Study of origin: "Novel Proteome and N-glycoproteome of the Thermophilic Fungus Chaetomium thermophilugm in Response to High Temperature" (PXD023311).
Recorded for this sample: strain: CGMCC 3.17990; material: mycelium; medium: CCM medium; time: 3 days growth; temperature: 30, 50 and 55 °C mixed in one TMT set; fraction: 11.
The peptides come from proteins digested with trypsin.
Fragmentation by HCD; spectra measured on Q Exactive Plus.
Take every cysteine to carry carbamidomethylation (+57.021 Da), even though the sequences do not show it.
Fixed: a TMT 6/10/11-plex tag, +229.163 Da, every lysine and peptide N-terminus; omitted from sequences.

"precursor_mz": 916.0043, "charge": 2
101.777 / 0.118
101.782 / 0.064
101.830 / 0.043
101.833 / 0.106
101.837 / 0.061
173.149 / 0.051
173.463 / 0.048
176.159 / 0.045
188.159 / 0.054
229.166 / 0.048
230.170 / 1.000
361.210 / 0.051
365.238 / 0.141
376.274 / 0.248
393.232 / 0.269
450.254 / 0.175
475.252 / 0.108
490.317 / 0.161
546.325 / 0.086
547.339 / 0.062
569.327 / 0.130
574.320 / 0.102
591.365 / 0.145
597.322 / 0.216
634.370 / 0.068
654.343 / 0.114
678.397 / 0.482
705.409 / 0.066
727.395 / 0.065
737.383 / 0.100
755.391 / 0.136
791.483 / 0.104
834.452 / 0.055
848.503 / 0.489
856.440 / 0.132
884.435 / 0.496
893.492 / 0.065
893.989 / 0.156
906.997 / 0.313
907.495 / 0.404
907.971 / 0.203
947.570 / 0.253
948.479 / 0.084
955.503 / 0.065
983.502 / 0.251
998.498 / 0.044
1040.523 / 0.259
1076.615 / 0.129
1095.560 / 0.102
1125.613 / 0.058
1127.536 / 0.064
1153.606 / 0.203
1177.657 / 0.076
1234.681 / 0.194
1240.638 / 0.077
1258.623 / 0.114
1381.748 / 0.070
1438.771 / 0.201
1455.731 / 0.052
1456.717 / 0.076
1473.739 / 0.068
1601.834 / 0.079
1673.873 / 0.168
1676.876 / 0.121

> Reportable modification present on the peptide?
None.

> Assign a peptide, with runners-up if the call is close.
YGFGTEVGISTNK, 0.99

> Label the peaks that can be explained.
y1 +K 376.274; y2 +N 490.317; y3 +T 591.365; y4 +S 678.397; y5 +I 791.483; y6 +G 848.503; y7 +V 947.570; y8 +E 1076.615; y9 +T 1177.657; y10 +G 1234.681; y11 +F 1381.748; y12 +G 1438.771; b1 +Y 393.232; b2 +G 450.254; b3 +F 597.322; b4 +G 654.343; b5 +T 755.391; b6 +E 884.435; b7 +V 983.502; b8 +G 1040.523; b9 +I 1153.606; b10 +S 1240.638; b12 +TN 1455.731; b5-H2O 737.383; a1 365.238; a3 569.327; a5 727.395; a6 856.440; a7 955.503; a9 1125.613; p-H2O^2+ 906.997; p-NH3^2+ 907.495; intact tag 230.170

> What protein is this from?
glutamate-5-semialdehyde dehydrogenase (CTHT_0051500, G0SDE5, Chaetomium thermophilum), residues 389 to 401.

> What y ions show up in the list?
y1, y2, y3, y4, y5, y6, y7, y8, y9, y10, y11 and y12.